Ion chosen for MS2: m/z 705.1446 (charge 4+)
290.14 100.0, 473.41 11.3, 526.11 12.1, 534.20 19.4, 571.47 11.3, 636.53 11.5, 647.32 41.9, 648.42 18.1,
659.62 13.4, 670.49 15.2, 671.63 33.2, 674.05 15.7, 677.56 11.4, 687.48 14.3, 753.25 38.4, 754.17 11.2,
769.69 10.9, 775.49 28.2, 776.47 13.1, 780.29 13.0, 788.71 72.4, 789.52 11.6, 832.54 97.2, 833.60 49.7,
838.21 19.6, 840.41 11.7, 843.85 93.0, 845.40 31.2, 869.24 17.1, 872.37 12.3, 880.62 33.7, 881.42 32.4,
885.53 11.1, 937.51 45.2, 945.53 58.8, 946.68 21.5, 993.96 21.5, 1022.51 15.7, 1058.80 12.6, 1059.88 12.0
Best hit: ELRRPYTVAIAAYALALLGKLEDDR
P(correct): 99%
Could also be: n/a
Molecular formula: C127H209N35O37
Intensity explained: 74%
Bond coverage: 11 of 24
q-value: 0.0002
Measured neutral mass: 2816.549 Da
Residues whose order the peaks leave open: E1-A12, E22-D23, D24-R25
Fragment matches: 290.14: y2 | 832.54: y7 | 843.85: b23^3+ | 788.71: b14^2+ | 945.53: y8 | 833.60: y7 13C | 937.51: b17^2+ | 647.32: y5 | 753.25: b13^2+ | 880.62: b16^2+ | 671.63: b12^2+ | 845.40: b15^2+ | 775.49: y6 | 946.68: y8 13C | 534.20: y4 | 648.42: y5 13C | 1022.51: b19^2+ | 776.47: y6 13C | 526.11: b14^3+ | 473.41: y8^2+

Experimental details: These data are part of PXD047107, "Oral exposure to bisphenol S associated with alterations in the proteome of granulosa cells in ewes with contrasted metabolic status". The sample was sourced from Ovis aries. Sample details: strain: Ile-de-France; material: granulosa cells from preovulatory follicles; fraction: gel band 1. Cleaved with trypsin. Data acquired on LTQ Orbitrap Velos. MS2 resolution: low (0.5 m/z tolerance).